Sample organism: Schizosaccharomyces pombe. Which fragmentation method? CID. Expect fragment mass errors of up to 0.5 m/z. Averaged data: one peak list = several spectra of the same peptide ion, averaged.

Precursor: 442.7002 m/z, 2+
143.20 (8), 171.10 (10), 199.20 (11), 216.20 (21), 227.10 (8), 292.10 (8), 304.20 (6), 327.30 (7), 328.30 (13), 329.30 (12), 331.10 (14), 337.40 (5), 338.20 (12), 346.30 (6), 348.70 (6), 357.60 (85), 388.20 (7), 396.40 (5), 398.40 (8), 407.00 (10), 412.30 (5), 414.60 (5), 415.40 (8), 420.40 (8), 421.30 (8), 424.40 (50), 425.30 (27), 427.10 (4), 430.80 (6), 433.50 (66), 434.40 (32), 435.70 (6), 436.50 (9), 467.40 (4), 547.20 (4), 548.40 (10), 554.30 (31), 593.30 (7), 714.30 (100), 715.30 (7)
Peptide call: AVC[Carbamidomethyl]SEYR
ID confidence: 99%
Intensity explained: 52% | Protein match: Uncharacterized GTP-binding protein C9.07c (SPAC9.07c, Q9UT21) | Protein positions: 206-212 | Taxon: Schizosaccharomyces pombe
Identified fragments:
143.20: a2
171.10: b2
331.10: b3
338.20: y2
357.60: y5^2+
398.40: y6-18^2+
433.50: p-18^2+
547.20: b5
554.30: y4
714.30: y5
715.30: y5 M+1